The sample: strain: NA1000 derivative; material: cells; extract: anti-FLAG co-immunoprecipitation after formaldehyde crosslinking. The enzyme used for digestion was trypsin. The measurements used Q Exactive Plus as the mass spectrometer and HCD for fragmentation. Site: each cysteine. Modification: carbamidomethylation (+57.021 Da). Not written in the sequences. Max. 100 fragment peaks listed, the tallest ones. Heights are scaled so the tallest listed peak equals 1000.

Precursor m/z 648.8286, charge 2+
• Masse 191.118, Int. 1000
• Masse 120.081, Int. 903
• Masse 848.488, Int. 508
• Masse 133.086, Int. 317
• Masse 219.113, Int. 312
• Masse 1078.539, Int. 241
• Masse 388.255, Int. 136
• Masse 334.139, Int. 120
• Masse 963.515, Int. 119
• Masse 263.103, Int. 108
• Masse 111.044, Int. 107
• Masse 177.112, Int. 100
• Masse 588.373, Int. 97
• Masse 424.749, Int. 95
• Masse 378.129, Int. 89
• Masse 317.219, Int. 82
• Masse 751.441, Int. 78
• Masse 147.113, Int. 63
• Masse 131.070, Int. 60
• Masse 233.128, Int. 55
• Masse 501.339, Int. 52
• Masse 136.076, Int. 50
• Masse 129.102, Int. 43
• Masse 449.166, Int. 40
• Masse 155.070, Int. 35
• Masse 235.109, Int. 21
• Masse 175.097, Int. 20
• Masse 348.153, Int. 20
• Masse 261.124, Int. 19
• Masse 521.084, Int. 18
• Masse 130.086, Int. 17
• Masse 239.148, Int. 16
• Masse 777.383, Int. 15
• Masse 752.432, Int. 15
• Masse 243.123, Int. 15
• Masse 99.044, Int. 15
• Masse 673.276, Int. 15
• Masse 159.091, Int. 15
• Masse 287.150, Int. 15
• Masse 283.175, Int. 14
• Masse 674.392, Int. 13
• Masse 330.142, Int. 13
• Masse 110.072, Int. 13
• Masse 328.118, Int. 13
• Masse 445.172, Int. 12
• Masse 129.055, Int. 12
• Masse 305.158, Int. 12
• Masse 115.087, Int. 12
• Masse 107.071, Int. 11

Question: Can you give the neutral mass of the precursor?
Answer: 1295.643 Da, from (m/z − 1.00728) × 2.

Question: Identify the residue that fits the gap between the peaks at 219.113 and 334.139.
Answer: A gap of 115.026 fits aspartate (D), residue mass 115.027.

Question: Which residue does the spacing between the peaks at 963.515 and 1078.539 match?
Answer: The match is aspartate (D): gap 115.024, residue mass 115.027.

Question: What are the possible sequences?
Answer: AFDDPYSLAGLK
Reliability: 0.99

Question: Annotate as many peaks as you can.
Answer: 120.08 F immonium; 129.10 y1-H2O; 130.09 y1-NH3; 136.08 Y immonium; 147.11 y1; 191.12 a2; 219.11 b2; 233.13 internal PY-CO; 235.11 internal FD-CO; 261.12 internal PY; 263.10 internal FD; 317.22 y3; 330.14 internal PYS-H2O; 334.14 b3; 348.15 internal PYS; 378.13 internal FDD; 388.26 y4; 424.75 y8(2+); 449.17 b4; 501.34 y5; 588.37 y6; 751.44 y7; 848.49 y8; 963.52 y9; 1078.54 y10

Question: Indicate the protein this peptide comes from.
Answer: Uncharacterized protein (CCNA_03889, A0A0H3ICS0), residues 69 to 80.

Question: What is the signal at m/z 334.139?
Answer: The peak at m/z 334.139 comes from b3, that is, the first 3 residues (AFD), charge 1+.